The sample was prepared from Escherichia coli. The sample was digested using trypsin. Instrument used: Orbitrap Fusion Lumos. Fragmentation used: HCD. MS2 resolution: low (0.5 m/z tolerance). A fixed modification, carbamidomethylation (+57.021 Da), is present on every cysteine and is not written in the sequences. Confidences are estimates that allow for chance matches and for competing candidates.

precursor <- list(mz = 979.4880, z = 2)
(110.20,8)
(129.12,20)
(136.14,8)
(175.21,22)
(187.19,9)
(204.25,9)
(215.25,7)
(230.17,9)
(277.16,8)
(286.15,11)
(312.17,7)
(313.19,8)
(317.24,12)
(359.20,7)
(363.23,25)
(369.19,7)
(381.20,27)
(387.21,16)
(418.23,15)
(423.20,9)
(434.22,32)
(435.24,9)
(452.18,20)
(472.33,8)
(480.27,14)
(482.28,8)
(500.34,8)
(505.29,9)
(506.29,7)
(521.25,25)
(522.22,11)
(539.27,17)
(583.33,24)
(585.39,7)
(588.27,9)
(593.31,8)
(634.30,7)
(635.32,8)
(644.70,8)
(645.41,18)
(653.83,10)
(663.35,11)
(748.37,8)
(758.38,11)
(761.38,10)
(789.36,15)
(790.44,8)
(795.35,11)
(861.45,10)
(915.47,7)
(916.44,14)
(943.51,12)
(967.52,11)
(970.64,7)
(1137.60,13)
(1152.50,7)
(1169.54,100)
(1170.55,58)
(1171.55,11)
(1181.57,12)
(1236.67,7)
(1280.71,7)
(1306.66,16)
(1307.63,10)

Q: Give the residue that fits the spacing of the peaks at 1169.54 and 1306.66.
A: The match is histidine (H): gap 137.12, residue mass 137.06.

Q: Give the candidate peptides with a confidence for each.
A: [Gln->pyro-Glu]-QPATASLHPENAGIAVNER - very high

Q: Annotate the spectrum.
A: 1169.54: y11, 1170.55: y11 M+1, 434.22: b5-H2O, 381.20: b4, 521.25: b6-H2O, 363.23: b4-H2O, 175.21: y1, 452.18: b5, 539.27: b6, 1306.66: y12, 789.36: b8, 418.23: y3, 943.51: y9, 758.38: y7, 286.15: y2-H2O, 761.38: a8, 653.83: y12++, 1307.63: y12 M+1, 588.27: y5, 110.20: Imm-H, 635.32: b7-NH3, 472.33: y9++, 500.34: y4-NH3, 790.44: b8 M+1, 634.30: b7-H2O, 585.39: y11++, 970.64: parent-H2O++, 1152.50: y11-NH3

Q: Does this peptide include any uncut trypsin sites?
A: Missed cleavages: none.

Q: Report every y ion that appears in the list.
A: y1, y3, y5, y7, y9, y11 and y12.

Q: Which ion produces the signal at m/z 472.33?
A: Ion y9++ is the peak at m/z 472.33: the last 9 residues (NAGIAVNER), charge 2+.